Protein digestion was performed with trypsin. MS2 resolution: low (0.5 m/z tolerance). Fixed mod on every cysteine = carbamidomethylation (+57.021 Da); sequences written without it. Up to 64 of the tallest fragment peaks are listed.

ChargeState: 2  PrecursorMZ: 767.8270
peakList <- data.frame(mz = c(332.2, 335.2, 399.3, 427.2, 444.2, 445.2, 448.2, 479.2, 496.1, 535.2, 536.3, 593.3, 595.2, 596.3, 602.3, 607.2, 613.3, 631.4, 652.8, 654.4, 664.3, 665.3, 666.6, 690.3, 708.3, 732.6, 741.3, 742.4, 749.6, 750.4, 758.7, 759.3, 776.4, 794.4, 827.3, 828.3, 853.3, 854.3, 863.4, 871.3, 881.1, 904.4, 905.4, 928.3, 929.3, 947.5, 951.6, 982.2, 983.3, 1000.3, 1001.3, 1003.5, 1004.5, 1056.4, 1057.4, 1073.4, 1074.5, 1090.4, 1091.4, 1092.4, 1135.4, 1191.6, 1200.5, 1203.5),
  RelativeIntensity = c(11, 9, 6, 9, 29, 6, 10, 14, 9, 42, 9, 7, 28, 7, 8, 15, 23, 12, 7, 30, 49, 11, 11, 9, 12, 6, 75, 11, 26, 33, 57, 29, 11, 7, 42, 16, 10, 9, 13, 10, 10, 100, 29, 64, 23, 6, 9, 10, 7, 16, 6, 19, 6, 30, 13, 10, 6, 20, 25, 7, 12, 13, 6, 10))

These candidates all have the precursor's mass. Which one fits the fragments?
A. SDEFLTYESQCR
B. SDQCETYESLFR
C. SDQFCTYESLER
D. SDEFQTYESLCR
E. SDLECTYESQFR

Selected: D, SDEFQTYESLCR.

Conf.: 0.99
Peak identities:
m/z 928.3: y7
m/z 758.7: prec-H2O 2+
m/z 664.3: y5
m/z 827.3: y6
m/z 535.2: y4
m/z 1056.4: y8
m/z 929.3: y7 isotope
m/z 828.3: y6 isotope
m/z 1000.3: b8
m/z 607.2: b5
m/z 479.2: b4
m/z 1057.4: y8 isotope
m/z 708.3: b6
m/z 665.3: y5 isotope
m/z 332.2: b3
m/z 871.3: b7
m/z 982.2: b8-H2O
m/z 853.3: b7-H2O
m/z 448.2: y3
m/z 1203.5: y9
m/z 335.2: y2
m/z 690.3: b6-H2O
m/z 536.3: y4 isotope
m/z 602.3: y9 2+
m/z 593.3: y9-H2O 2+
m/z 1200.5: b10
m/z 1001.3: b8 isotope